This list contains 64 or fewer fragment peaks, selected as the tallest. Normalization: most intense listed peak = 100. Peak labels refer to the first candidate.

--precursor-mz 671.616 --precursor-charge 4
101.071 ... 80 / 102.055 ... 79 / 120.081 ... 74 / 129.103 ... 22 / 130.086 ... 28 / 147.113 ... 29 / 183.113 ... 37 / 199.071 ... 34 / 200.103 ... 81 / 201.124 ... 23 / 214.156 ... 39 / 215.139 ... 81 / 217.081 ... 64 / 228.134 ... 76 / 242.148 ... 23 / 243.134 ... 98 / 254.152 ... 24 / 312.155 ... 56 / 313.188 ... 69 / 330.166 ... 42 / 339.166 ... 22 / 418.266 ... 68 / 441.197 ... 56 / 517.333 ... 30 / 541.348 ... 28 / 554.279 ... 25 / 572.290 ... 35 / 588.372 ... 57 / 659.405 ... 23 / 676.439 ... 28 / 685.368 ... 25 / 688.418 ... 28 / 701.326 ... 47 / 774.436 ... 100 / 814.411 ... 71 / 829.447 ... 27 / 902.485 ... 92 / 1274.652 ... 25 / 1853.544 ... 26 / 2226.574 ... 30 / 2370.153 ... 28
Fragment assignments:
| m/z | ion |
|---|---|
| 101.07 | imm(Q) |
| 102.06 | imm(E) |
| 129.10 | y1-H2O |
| 130.09 | y1-NH3 |
| 147.11 | y1 |
| 199.07 | internal SE-H2O |
| 200.10 | internal AQ |
| 201.12 | y4-NH3 2+ |
| 214.16 | internal QL-CO |
| 215.14 | a2 |
| 217.08 | internal SE |
| 228.13 | internal VQ |
| 242.15 | internal QL |
| 243.13 | b2 |
| 312.16 | internal ELS-H2O |
| 313.19 | internal QLA |
| 330.17 | internal ELS |
| 418.27 | y4 |
| 517.33 | y5 |
| 554.28 | b5-H2O |
| 572.29 | b5 |
| 588.37 | y6 |
| 659.41 | y7 |
| 685.37 | b6 |
| 774.44 | y8 |
| 814.41 | b7 |
| 902.49 | y9 |
Candidates, best first:
1. IELSEIEVQLAQLSEVQDAAVTAVK, probability 90%
Molecular formula: C117H199N29O42 | Bonds covered: 11 of 24 | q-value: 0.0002 | Precursor neutral mass: 2682.435 Da | Order taken from the database: I1-E2, L3-E5, V8-V16, T22-V24

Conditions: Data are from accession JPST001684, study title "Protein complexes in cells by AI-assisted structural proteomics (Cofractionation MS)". The sample analysed here came from Bacillus subtilis subsp. subtilis str. 168. Proteins were cut into peptides with trypsin. The data come from Q Exactive.